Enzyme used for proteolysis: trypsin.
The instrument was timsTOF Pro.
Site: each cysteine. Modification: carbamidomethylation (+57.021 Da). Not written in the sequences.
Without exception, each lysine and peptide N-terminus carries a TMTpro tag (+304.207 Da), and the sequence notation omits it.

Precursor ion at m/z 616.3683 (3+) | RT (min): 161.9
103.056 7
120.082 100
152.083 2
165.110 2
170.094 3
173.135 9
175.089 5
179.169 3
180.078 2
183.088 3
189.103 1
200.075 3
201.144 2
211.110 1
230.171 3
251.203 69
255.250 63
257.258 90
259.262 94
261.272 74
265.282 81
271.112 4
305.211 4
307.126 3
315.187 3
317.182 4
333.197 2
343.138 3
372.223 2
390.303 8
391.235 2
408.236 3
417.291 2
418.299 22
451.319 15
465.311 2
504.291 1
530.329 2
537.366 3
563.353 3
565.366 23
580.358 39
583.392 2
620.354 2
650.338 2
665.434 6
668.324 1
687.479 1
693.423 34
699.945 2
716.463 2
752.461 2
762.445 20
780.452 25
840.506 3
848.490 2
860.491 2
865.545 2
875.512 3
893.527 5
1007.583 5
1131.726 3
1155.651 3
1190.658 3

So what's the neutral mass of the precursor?
Evaluating 3 × (m/z − 1.00728) gives 1846.083 Da.

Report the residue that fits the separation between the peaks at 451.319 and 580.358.
The interval measures 129.039 and matches glutamate (E), residue mass 129.043.

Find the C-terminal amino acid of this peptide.
K, lysine.

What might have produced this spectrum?
LFQSLNFLEK (prob. 0.99)

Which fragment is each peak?
* 451.319 = y1+ +K
* 580.358 = y2+ +E
* 840.506 = y4+ +FL
* 418.299 = b1+ +L
* 565.366 = b2+ +F
* 693.423 = b3+ +Q
* 780.452 = b4+ +S
* 893.527 = b5+ +L
* 1007.583 = b6+ +N
* 762.445 = b4-H2O+
* 390.303 = a1+
* 537.366 = a2+
* 665.434 = a3+
* 752.461 = a4+
* 865.545 = a5+
* 120.082 = F immonium
* 305.211 = cleaved tag